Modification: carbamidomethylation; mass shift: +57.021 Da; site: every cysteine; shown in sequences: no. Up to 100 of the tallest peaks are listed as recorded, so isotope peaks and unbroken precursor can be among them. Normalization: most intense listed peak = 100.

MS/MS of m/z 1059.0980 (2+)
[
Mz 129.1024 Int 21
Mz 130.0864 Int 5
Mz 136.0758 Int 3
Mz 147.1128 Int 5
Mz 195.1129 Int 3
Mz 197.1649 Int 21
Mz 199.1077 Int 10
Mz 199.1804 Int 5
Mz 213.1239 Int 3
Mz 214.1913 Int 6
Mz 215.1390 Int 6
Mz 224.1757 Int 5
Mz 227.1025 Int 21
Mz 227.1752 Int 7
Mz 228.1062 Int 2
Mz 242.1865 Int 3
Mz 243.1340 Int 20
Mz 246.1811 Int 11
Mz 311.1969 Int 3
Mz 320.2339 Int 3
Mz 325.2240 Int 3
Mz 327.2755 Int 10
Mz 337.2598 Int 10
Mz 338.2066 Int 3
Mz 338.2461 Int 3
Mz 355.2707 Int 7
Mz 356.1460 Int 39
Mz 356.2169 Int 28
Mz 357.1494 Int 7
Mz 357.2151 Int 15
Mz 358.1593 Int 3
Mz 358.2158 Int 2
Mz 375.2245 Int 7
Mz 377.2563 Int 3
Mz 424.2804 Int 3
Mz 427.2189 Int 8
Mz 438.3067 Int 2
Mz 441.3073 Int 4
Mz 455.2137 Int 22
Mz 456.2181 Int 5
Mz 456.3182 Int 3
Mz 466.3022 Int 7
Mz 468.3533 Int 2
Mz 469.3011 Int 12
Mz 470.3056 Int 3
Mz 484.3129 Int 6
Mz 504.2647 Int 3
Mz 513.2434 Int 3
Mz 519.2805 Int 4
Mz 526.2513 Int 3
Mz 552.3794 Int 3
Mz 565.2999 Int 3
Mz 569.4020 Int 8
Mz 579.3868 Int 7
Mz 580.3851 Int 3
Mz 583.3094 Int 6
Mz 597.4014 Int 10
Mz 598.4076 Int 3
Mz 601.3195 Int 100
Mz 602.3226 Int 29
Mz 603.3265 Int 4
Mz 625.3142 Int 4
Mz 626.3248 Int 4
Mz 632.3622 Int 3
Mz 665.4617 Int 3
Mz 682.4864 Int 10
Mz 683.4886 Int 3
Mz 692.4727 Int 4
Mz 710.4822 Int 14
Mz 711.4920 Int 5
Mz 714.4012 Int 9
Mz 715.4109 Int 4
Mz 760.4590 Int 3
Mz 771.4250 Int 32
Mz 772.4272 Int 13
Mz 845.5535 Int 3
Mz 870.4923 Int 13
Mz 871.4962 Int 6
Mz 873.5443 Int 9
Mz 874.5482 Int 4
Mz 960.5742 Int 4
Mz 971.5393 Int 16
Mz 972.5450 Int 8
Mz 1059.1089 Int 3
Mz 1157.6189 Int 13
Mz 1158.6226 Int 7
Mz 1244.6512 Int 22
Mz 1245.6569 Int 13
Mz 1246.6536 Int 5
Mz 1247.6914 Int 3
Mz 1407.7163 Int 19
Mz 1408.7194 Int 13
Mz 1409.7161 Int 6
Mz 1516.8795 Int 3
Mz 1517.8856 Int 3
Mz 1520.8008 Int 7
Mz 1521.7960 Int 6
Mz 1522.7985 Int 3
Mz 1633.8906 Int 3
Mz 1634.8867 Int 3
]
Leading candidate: KILELLYSWTVGLPEEVK
Assignment confidence: 0.99
Calculated mass: 2116.1820 Da
Cleavages seen: 16 of 17
Protein: ADP-ribosylation factor-binding protein GGA1 (GGA1, Q9UJY5)
Position in protein: 114-131
Protein's organism: Homo sapiens
Residues whose order the peaks leave open: K1-I2
Identified fragments:
147.1128,y1
246.1811,y2
375.2245,y3
504.2647,y4
601.3195,y5
714.4012,y6
771.4250,y7
870.4923,y8
971.5393,y9
1157.6189,y10
1244.6512,y11
1407.7163,y12
1520.8008,y13
1633.8906,y14
242.1865,b2
355.2707,b3
484.3129,b4
597.4014,b5
710.4822,b6
873.5443,b7
960.5742,b8
1516.8795,b13
129.1024,y1-H2O
130.0864,y1-NH3
357.2151,y3-H2O
583.3094,y5-H2O
224.1757,b2-H2O
337.2598,b3-H2O
338.2461,b3-NH3
466.3022,b4-H2O
579.3868,b5-H2O
692.4727,b6-H2O
214.1913,a2
327.2755,a3
456.3182,a4
569.4020,a5
682.4864,a6
845.5535,a7
199.1077,int(PE-CO)
199.1804,int(IL-CO)
215.1390,int(LE-CO)
227.1025,int(PE)
227.1752,int(IL)
243.1340,int(LE)
338.2066,int(ILE-H2O)
356.1460,int(PEE)
356.2169,int(ILE)
358.1593,int(EEV)
455.2137,int(PEEV)
469.3011,int(ILEL)
519.2805,int(ELLY)
136.0758,Imm-Y
228.1062,int(PE) isotope
357.1494,int(PEE) isotope
358.2158,y3-H2O isotope
456.2181,int(PEEV) isotope
470.3056,int(ILEL) isotope
580.3851,b5-H2O isotope
598.4076,b5 isotope
602.3226,y5 isotope
603.3265,y5 2nd isotope
683.4886,a6 isotope
711.4920,b6 isotope
715.4109,y6 isotope
772.4272,y7 isotope
871.4962,y8 isotope
874.5482,b7 isotope
972.5450,y9 isotope
1158.6226,y10 isotope
1245.6569,y11 isotope
1246.6536,y11 2nd isotope
1408.7194,y12 isotope
1409.7161,y12 2nd isotope
1517.8856,b13 isotope
1521.7960,y13 isotope
1522.7985,y13 2nd isotope
1634.8867,y14 isotope

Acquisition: Origin (species): Homo sapiens. Fragmentation mode: HCD.